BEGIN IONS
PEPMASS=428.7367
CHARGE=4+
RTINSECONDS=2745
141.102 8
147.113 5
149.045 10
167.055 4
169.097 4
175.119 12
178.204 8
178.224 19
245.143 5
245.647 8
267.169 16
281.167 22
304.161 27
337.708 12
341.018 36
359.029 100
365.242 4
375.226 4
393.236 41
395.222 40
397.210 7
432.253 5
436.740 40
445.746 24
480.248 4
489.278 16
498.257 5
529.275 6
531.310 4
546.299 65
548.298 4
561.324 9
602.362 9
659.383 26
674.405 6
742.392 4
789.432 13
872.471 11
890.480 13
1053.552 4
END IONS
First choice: RVHPALDTYIK[+114.0429]ER
Certainty: very strong, 99%
Theoretical neutral mass: 1710.9166 Da
Share of listed intensity explained: 62%
Protein match: Testis-expressed protein 264 (TEX264, Q9Y6I9)
Protein positions: 150-162
Measured neutral mass: 1710.918 Da
Order not fixed by the main ion series: R1-H3
Ion assignments:
y3	546.30
b3	393.24
b7 2+	395.22
b8-H2O 2+	436.74
y2	304.16
y4	659.38
b8 2+	445.75
b5 2+	281.17
b7	789.43
b8	890.48
y1	175.12
b6 2+	337.71
b8-H2O	872.47
b5	561.32
b4 2+	245.65
int. PA-CO	141.10
int. PALD	397.21
y3-NH3	529.28
b6	674.41
int. PALDT	498.26
b3-H2O	375.23
b9	1053.55
int. PA	169.10
a3	365.24

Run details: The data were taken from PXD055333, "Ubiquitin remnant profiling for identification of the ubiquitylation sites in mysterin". Biological source: Homo sapiens. Experimental condition: strain: HEK293T; material: cells; genotype: mysterin wild type overexpression; extract: K-ε-GG ubiquitin remnant peptide enrichment. For digestion, trypsin was used. Peptides were fragmented with HCD and the spectra were recorded on Orbitrap Fusion Lumos.